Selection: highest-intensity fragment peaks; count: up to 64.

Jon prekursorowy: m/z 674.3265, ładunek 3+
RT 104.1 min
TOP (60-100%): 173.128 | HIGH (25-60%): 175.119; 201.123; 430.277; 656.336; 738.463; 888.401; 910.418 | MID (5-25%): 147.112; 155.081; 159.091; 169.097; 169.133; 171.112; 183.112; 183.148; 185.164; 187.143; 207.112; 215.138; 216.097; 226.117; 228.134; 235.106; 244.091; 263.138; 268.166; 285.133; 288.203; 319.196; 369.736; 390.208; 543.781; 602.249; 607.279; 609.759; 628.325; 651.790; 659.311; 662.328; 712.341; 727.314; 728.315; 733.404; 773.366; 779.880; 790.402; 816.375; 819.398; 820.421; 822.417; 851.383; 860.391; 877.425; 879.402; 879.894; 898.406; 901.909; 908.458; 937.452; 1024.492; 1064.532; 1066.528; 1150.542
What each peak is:
y1	147.112
y3	319.196
y6	662.328
y8	937.452
y9	1024.492
b6	712.341
b8	898.406
y2-NH3	201.123
y7-NH3	773.366
Sequence: C[+57.0215]PVQLNEGVSFQDLDTAK (90%)
Chemical formula: C86H137N23O31S | Theoretical neutral mass: 2019.9572 Da | Matched intensity: 14% | Backbone bonds with an ion: 7 of 17 | Species: Mus musculus | Order not fixed by the main ion series: C1-N6, E7-G8, F11-Q12, D13-D15, T16-A17

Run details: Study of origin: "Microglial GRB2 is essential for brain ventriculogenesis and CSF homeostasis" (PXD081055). Sample: Mus musculus. Recorded for this sample: material: whole brain; genotype: wild type (Grb2 fl/fl control). The protein sample was treated with trypsin for digestion. These are HCD spectra acquired on Q Exactive Plus.